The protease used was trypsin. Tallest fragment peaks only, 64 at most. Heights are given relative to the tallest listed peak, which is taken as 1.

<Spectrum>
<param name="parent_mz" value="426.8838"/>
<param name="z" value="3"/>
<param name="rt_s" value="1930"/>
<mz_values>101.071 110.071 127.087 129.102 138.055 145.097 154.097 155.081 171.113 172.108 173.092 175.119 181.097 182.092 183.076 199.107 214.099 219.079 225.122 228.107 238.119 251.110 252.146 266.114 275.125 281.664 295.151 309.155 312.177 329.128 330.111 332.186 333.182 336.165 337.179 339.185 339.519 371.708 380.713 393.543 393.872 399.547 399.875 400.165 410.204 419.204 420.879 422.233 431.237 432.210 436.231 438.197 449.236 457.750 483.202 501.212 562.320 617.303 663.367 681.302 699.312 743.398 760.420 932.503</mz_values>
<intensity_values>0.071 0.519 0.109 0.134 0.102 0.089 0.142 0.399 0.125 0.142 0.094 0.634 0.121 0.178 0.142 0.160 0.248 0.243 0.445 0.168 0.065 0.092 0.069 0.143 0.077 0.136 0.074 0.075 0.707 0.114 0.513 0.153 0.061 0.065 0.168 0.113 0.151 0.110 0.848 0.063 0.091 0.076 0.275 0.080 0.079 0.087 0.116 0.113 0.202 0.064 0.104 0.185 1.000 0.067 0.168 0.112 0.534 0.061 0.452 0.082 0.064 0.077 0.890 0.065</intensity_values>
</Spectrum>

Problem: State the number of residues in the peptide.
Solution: 11 amino acid residues.

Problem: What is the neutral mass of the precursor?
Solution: 1277.630 Da [(m/z − 1.00728) × 3].

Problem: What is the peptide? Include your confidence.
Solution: QAM(+15.99)ATPTLHHR
Est. probability: 99%
Alternatives: none close

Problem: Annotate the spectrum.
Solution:
mz,ion
175.12,y1
312.18,y2
449.24,y3
225.12,y3++
562.32,y4
281.66,y4++
663.37,y5
332.19,y5++
760.42,y6
380.71,y6++
431.24,y7++
932.50,y8
295.15,y2-NH3
432.21,y3-NH3
743.40,y6-NH3
371.71,y6-H2O++
422.23,y7-H2O++
457.75,y8-H2O++
182.09,b2-H2O
183.08,b2-NH3
329.13,b3-H2O
330.11,b3-NH3
400.17,b4-H2O
501.21,b5-H2O
699.31,b7-H2O
101.07,a1
172.11,a2
420.88,prec-H2O+++
145.10,internal AT-CO
155.08,internal AT-H2O
171.11,internal TP-CO
173.09,internal AT
181.10,internal TP-H2O
199.11,internal TP
219.08,internal AM(+15.99)
275.13,internal HH
110.07,Imm-H

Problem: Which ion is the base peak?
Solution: Assignment for m/z 449.236: y3, i.e. the last 3 residues (HHR), charge 1+.

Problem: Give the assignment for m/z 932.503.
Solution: The ion at m/z 932.503 is y8, corresponding to the last 8 residues (ATPTLHHR), charge 1+.